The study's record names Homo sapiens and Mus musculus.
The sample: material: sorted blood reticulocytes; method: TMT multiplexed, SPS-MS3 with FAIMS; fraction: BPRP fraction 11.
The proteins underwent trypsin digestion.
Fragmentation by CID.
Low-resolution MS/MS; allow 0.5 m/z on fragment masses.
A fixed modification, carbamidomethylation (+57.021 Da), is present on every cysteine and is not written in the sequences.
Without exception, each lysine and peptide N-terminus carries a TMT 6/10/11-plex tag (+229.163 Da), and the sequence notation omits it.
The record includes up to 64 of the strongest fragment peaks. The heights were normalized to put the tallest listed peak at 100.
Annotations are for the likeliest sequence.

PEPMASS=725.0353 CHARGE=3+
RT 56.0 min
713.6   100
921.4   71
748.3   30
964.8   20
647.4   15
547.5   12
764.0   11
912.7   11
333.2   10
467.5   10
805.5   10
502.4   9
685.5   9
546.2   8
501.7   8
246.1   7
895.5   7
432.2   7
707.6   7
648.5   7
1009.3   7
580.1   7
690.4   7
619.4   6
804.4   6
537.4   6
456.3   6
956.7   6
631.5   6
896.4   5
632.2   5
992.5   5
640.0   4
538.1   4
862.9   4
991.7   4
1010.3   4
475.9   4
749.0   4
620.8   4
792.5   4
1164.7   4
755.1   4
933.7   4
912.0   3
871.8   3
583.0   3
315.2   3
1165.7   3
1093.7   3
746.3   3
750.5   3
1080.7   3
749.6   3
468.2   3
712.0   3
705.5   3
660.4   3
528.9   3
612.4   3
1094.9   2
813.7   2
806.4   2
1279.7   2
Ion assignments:
246.1  y_2 +AR
333.2  y_3 +S
432.2  y_4 +V
546.2  y_5 +N
647.4  y_6 +T
748.3  y_7 +T
895.5  y_8 +F
620.8  y_11++ +CAN
685.5  y_12++ +E
456.3  b_2 +LI
619.4  b_3 +Y
690.4  b_4 +A
804.4  b_5 +N
467.5  b_6++ +E
547.5  b_7++ +C
1164.7  b_8 +A
713.6  b_10++ +NF
764.0  b_11++ +T
921.4  b_14++ +TNV
964.8  b_15++ +S
805.5  b_12-H2O++
648.5  y_6 iso1
1165.7  b_8 iso1
Top hit: LIYANECANFTTNVSAR (secure)
Modified residues: only the fixed ones
Calculated monoisotopic mass: 2172.0836 Da
Precursor error: +0.2 ppm
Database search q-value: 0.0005
Source protein: Ankyrin-1 (Ank1, Q02357)
Residues the ladder does not order: L1-I2, A16-R17